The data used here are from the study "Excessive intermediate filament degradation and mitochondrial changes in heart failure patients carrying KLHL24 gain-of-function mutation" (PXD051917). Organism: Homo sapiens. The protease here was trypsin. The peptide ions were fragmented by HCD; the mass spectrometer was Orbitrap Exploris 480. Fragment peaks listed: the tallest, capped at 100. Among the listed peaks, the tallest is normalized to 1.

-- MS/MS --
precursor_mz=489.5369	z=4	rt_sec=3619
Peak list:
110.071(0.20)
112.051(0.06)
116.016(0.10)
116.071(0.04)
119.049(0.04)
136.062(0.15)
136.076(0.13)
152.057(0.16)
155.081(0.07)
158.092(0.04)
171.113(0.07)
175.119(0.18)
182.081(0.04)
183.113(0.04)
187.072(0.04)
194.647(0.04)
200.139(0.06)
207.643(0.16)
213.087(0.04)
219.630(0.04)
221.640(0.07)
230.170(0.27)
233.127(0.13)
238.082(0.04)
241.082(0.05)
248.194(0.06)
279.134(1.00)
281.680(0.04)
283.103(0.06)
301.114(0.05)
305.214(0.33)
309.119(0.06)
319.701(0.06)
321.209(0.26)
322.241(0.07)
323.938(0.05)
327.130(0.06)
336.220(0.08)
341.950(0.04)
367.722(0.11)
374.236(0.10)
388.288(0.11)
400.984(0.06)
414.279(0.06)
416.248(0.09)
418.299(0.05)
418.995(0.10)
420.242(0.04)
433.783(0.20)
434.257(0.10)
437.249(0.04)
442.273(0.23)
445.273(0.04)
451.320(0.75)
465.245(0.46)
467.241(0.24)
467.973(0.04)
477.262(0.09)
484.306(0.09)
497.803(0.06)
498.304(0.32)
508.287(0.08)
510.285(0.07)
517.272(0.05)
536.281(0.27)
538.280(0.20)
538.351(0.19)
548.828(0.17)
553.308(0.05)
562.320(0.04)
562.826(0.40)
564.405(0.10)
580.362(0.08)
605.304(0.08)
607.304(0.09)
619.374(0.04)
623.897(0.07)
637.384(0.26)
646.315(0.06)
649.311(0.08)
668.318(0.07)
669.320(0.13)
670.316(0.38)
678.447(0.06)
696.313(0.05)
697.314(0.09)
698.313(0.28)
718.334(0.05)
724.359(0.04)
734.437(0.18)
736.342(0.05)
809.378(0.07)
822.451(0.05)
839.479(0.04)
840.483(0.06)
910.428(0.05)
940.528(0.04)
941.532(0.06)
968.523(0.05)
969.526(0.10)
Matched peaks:
| m/z | ion |
|---|---|
| 451.320 | y1 +K[+304.2071] |
| 580.362 | y2 +E |
| 637.384 | y3 +G |
| 734.437 | y4 +P |
| 367.722 | y4++ |
| 416.248 | y5++ +P |
| 434.257 | b1 +[+304.2071]-E |
| 433.783 | b2++ +K[+304.2071] |
| 498.304 | b3++ +E |
| 562.826 | b4++ +E |
| 281.680 | y2-H2O++ |
| 619.374 | y3-H2O |
| 536.281 | y7-H2O++ |
| 305.214 | intact tag |
Hits:
#1 [+304.2071]-EK[+304.2071]EEPPGEK[+304.2071] (high)
Formula: C68[13C]21H146N14[15N]6O27; Calculated monoisotopic mass: 1954.1193 Da; Precursor error: -0.4 ppm; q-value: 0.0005; Species: Homo sapiens; Order not shown by the fragments: none